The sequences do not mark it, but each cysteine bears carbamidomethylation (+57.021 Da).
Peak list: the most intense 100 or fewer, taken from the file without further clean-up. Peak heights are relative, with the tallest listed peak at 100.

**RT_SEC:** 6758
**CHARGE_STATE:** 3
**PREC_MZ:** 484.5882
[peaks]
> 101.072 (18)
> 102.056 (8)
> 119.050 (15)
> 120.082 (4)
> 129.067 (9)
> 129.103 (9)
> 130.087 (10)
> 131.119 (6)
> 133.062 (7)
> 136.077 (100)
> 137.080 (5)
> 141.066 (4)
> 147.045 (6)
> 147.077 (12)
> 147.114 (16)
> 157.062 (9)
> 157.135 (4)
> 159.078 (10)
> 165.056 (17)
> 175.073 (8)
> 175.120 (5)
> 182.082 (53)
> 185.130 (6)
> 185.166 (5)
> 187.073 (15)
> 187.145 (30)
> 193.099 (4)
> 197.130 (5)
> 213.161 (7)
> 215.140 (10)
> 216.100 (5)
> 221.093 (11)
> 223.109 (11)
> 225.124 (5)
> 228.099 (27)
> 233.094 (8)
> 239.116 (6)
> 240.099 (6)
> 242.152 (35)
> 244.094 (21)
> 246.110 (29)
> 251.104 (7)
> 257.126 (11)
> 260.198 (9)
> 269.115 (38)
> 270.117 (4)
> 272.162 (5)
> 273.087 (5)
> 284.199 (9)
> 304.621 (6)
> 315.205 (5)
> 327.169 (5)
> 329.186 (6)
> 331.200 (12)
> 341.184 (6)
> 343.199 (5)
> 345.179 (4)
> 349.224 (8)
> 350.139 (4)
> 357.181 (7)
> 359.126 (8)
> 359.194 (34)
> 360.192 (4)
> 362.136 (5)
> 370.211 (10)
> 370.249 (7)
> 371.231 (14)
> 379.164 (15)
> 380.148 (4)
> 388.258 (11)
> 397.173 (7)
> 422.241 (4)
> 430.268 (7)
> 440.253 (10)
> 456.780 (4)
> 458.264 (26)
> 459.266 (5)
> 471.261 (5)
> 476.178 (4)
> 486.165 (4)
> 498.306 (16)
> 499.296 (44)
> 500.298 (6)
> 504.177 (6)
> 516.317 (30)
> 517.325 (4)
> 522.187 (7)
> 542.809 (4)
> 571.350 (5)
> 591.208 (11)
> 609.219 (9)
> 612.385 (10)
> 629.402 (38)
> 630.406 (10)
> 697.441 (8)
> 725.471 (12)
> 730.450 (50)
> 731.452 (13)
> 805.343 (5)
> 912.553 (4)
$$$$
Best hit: YGEGDSLTLQQLK 0.99
PTMs: none | Formula: C63H102N16O23 | Error: +8.5 ppm | Bonds covered: 10 of 12 | From protein: Metal cation symporter ZIP14 (SLC39A14, Q15043)
Assignments:
mz,ion
101.07,imm(Q)
102.06,imm(E)
129.10,y(1)-H2O
130.09,y(1)-NH3
136.08,imm(Y)
137.08,imm(Y) M+1
147.11,y(1)
193.10,a(2)
221.09,b(2)
244.09,internal GEG
260.20,y(2)
315.21,y(5)(2+)
343.20,internal TLQ
350.14,b(3)
370.21,internal LQQ
370.25,y(3)-H2O
371.23,y(3)-NH3
388.26,y(3)
456.78,y(8)-H2O(2+)
471.26,internal TLQQ
498.31,y(4)-H2O
499.30,y(4)-NH3
500.30,y(4)-NH3 M+1
504.18,b(5)-H2O
516.32,y(4)
517.33,y(4) M+1
522.19,b(5)
542.81,y(10)-H2O(2+)
591.21,b(6)-H2O
609.22,b(6)
629.40,y(5)
630.41,y(5) M+1
730.45,y(6)
731.45,y(6) M+1
805.34,b(8)-H2O
912.55,y(8)-H2O

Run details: The sample material stems from Homo sapiens. The sample: method: Q Exactive, LC-MS/MS. Enzymatic digestion was performed using trypsin. Frag. method: HCD.